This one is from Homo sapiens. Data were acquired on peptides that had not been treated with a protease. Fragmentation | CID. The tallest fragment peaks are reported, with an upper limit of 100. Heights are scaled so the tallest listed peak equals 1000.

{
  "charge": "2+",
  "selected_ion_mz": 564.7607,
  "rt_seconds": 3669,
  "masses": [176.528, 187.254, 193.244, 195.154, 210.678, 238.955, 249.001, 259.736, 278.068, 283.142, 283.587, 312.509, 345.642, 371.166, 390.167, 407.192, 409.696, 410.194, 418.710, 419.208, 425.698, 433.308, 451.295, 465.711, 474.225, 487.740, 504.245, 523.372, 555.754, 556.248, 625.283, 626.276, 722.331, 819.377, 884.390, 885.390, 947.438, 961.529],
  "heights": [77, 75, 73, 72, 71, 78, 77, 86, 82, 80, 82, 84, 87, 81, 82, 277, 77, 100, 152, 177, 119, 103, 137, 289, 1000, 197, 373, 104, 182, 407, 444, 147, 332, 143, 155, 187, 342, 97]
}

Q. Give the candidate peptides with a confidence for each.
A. MLDHQPPQY, 0.99

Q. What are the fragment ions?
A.
m/z 407.192: y3
m/z 504.245: y4
m/z 884.390: y7
m/z 625.283: b5
m/z 722.331: b6
m/z 819.377: b7
m/z 410.194: b7²⁺
m/z 947.438: b8
m/z 474.225: b8²⁺
m/z 390.167: y3-NH3
m/z 465.711: b8-NH3²⁺
m/z 555.754: precursor-H2O²⁺
m/z 556.248: precursor-NH3²⁺

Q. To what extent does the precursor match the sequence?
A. The theoretical value, m/z 564.7608, yields a relative error of -0.1 ppm.

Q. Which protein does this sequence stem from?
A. SWI/SNF-related matrix-associated actin-dependent regulator of chromatin subfamily D member 2 (SMARCD2, Q92925), residues 303 to 311.